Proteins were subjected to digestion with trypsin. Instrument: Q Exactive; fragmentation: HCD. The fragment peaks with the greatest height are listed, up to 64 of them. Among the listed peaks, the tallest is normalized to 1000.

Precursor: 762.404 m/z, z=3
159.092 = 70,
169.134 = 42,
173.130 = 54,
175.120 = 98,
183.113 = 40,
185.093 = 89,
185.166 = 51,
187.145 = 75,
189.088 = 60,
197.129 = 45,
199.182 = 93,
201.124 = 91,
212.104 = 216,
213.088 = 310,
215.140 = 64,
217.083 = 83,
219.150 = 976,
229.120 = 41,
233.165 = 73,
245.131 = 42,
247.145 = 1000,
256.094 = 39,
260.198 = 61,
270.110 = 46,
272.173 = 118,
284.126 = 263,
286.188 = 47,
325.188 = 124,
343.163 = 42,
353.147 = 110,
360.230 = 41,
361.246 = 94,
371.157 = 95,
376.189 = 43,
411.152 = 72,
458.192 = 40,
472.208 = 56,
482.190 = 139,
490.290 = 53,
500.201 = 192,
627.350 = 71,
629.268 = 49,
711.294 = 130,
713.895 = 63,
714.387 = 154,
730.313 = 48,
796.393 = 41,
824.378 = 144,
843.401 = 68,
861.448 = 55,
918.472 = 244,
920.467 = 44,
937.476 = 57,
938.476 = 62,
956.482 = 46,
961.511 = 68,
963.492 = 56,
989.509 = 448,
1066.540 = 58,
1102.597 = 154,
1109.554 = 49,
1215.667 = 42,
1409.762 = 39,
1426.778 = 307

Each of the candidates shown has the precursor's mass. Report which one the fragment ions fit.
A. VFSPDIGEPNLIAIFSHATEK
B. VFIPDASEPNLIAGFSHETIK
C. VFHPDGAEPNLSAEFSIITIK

Choice B (VFIPDASEPNLIAGFSHETIK). Compare the matched b and y ions: 1 for A, 15 for B and 3 for C.

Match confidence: near certain
Fragment assignments:
260.198	y2
361.246	y3
490.290	y4
627.350	y5
714.387	y6
861.448	y7
918.472	y8
989.509	y9
1102.597	y10
1426.778	y13
713.895	y13^2
963.492	y18^2
247.145	b2
360.230	b3
956.482	b9
1409.762	y13-NH3
938.476	b9-H2O
219.150	a2
185.093	int PD-CO
187.145	int TI-CO
189.088	int SE-CO
197.129	int TI-H2O
212.104	int PN
213.088	int PD
215.140	int TI
217.083	int SE
284.126	int PDA
325.188	int PNL
371.157	int PDAS
500.201	int PDASE